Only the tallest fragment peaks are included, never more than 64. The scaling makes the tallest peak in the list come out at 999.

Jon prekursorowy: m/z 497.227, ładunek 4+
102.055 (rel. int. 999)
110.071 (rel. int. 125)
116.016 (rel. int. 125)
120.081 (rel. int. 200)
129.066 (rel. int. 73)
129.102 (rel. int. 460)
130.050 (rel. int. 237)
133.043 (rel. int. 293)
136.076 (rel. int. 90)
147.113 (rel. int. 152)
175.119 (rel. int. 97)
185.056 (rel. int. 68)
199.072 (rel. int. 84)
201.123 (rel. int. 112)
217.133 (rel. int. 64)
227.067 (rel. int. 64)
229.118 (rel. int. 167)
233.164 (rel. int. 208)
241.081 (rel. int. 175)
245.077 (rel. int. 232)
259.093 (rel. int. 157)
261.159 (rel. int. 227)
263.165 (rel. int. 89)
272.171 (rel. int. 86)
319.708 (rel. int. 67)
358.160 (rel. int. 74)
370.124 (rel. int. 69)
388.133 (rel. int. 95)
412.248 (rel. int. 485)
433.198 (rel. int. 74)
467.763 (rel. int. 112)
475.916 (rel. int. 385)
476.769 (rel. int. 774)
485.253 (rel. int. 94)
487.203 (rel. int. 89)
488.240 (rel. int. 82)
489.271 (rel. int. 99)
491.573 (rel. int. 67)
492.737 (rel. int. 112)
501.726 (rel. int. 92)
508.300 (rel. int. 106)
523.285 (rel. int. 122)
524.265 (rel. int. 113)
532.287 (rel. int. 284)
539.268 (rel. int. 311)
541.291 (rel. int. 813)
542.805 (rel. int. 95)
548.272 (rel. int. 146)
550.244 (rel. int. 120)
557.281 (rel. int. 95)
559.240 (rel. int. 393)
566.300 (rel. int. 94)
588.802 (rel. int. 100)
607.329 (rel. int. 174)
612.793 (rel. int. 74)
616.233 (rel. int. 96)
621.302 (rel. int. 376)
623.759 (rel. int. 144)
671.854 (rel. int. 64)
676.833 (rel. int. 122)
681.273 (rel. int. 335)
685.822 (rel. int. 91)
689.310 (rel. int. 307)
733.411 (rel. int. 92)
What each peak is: 102.055 = E immonium, 133.043 = C(cam) immonium, 175.119 = y1, 201.123 = a2, 229.118 = b2, 263.165 = y4(2+), 272.171 = y2, 319.708 = y5(2+), 358.160 = b3, 370.124 = int EEE-H2O, 388.133 = int EEE, 412.248 = y7(2+), 467.763 = y8-H2O(2+), 476.769 = y8(2+), 487.203 = b4, 508.300 = y4-NH3, 532.287 = y9-H2O(2+), 541.291 = y9(2+), 612.793 = y10-NH3(2+), 621.302 = y10(2+), 685.822 = y11(2+)
Candidate sequences:
  VEEEEEC(cam)EEGQIPRPR | 99%
Calculated mass: 1984.8796 Da | Intensity explained: 45% | Bond coverage: 12 of 15 | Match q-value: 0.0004 | Order not shown by the fragments: V1-E2, G10-Q11, P13-R14

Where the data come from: Recorded for this sample: material: tempeh; extract: SDS lysate, S-Trap tryptic peptides. The proteins were cleaved with trypsin. Mass spectrometer Orbitrap Exploris 480, fragmentation HCD.